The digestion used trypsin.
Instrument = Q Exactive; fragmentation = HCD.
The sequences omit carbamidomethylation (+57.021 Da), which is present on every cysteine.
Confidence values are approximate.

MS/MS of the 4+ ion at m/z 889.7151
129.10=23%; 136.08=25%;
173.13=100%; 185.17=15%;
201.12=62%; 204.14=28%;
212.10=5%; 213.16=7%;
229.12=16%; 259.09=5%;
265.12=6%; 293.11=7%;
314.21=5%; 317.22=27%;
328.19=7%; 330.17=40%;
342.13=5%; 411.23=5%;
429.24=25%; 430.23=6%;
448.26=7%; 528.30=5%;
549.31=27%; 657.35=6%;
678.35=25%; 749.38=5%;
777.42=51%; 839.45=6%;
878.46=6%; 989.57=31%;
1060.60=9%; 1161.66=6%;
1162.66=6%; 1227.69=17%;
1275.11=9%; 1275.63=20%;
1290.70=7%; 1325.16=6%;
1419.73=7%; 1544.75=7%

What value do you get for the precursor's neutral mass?
From (m/z − 1.00728) × 4 we get 3554.831 Da.

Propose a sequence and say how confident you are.
TVEVVESIEKISTESIQTYEETAVIVETMIGK
Probability correct: 0.99

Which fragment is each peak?
| m/z | ion |
|---|---|
| 204.14 | y2 |
| 317.22 | y3 |
| 448.26 | y4 |
| 549.31 | y5 |
| 678.35 | y6 |
| 777.42 | y7 |
| 989.57 | y9 |
| 1060.60 | y10 |
| 1161.66 | y11 |
| 1290.70 | y12 |
| 1419.73 | y13 |
| 201.12 | b2 |
| 330.17 | b3 |
| 429.24 | b4 |
| 528.30 | b5 |
| 657.35 | b6 |
| 1227.69 | b11 |
| 129.10 | y1-18 |
| 411.23 | b4-18 |
| 839.45 | b8-18 |
| 1275.63 | b23-17(2+) |
| 1325.16 | b24-17(2+) |
| 173.13 | a2 |
| 185.17 | internal-VI-28 |
| 213.16 | internal-VI |
| 229.12 | internal-VE |
| 259.09 | internal-EE |
| 265.12 | internal-TY |
| 293.11 | internal-YE |
| 328.19 | internal-VEV |
| 430.23 | internal-SIQT |
| 136.08 | imm Y |
| 1162.66 | y11+i |

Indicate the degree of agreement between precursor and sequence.
The deviation from the calculated m/z of 889.7114 is +4.2 ppm.

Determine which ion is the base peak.
m/z 173.13: a2, the first 2 residues (TV), charge 1+, minus CO.

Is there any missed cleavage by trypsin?
1 found, after K10.